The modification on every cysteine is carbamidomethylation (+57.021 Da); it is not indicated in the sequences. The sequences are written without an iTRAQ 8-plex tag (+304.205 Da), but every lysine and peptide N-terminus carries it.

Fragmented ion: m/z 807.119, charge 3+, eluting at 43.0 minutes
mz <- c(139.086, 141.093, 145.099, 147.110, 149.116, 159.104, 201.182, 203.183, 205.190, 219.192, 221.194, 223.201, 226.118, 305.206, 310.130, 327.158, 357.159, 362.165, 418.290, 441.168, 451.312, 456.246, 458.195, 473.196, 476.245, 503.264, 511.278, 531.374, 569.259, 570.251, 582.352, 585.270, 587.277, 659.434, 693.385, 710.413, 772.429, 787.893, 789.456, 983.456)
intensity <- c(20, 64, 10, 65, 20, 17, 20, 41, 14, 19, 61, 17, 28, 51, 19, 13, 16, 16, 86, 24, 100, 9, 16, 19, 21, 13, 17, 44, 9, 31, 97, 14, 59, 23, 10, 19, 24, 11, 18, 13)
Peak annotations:
451.312: y1
710.413: y3
693.385: y3-NH3
Putative IDs:
1. VDTGTLPVVEIGSHVCK, 60%

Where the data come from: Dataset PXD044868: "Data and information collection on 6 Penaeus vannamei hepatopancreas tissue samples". This one is from Penaeus vannamei. Conditions of this sample: material: hepatopancreas; treatment: white spot syndrome virus infection; time: 12 h post infection. Proteins were cut into peptides with trypsin. MS instrument: Q Exactive HF.